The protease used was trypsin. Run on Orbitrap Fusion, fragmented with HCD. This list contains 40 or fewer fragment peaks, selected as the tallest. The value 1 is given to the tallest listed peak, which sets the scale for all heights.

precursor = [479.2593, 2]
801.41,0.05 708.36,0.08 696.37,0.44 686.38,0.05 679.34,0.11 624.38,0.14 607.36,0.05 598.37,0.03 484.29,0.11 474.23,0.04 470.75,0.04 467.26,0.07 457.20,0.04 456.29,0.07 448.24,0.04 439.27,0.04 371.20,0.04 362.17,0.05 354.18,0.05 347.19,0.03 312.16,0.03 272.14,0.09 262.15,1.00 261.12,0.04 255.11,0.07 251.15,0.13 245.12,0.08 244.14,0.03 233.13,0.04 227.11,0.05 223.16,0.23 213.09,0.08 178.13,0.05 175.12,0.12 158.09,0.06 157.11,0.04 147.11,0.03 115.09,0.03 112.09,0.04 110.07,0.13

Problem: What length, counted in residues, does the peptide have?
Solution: 8 residues in total.

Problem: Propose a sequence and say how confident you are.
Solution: RDVLPDSR
Confidence: high, 99%

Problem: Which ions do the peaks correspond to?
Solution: 112.09 = Imm-R-NH3; 157.11 = y1-H2O; 158.09 = y1-NH3; 175.12 = y1; 213.09 = internal PD; 244.14 = a2; 245.12 = y2-NH3; 255.11 = b2-NH3; 262.15 = y2; 272.14 = b2; 354.18 = b3-NH3; 371.20 = b3; 456.29 = a4; 457.20 = y4-NH3; 467.26 = b4-NH3; 470.75 = precursor-NH3(2+); 474.23 = y4; 484.29 = b4; 679.34 = b6-NH3; 686.38 = y6; 696.37 = b6; 801.41 = y7

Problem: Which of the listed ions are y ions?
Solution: y1, y2, y4, y6 and y7.

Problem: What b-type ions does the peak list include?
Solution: b2, b3, b4 and b6.

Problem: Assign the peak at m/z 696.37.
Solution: The peak at m/z 696.37 comes from b6, that is, the first 6 residues (RDVLPD), charge 1+.